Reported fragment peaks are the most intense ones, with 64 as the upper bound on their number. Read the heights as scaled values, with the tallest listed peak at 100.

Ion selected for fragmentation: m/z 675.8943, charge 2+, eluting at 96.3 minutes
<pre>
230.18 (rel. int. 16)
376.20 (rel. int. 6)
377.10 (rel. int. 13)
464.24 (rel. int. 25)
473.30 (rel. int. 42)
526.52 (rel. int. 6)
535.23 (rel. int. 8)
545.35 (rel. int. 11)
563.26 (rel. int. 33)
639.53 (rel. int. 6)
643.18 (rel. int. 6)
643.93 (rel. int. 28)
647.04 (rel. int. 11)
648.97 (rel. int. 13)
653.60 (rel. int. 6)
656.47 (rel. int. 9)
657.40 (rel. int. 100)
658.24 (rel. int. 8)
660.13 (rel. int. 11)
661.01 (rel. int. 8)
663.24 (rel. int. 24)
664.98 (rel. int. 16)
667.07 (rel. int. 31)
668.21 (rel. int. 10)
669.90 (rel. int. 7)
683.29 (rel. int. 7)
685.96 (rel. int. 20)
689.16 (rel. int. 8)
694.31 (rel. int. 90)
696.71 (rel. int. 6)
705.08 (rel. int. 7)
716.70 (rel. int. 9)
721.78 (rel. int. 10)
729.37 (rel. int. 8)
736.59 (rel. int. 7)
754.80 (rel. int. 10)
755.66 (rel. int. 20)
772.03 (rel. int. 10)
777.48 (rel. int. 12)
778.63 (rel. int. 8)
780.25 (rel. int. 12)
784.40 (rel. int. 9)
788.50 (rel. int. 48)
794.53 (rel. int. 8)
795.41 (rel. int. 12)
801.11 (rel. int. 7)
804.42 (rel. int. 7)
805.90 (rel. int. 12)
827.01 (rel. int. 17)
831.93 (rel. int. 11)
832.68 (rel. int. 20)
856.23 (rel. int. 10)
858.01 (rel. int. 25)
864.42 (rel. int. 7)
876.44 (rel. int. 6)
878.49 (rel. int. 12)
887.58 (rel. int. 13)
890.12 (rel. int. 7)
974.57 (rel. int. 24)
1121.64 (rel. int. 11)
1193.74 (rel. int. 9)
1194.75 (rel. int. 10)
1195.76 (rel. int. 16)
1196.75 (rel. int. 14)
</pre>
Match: [TMT6plex]-FSVMPSPK[TMT6plex]
Match confidence: 0.99
Competing matches: none
Calculated mass: 1349.7783 Da | Mass error: -3.1 ppm | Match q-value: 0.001 | Precursor neutral mass: 1349.774 Da
Identified fragments: 657.40 (y(4)); 694.31 (b(4)); 788.50 (y(5)); 473.30 (y(2)); 563.26 (b(3)); 667.07 (prec-H2O^2); 464.24 (b(2)); 974.57 (y(7)); 887.58 (y(6)); 377.10 (b(1)); 878.49 (b(6)); 545.35 (b(3)-H2O); 535.23 (a(3)); 658.24 (y(4) M+1); 376.20 (y(1)); 639.53 (y(4)-H2O)

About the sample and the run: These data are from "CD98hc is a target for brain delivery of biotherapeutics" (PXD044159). Biological source: Homo sapiens. The proteins were cleaved with trypsin. Measured on Orbitrap Fusion (CID). Fragment tolerance: 0.5 m/z.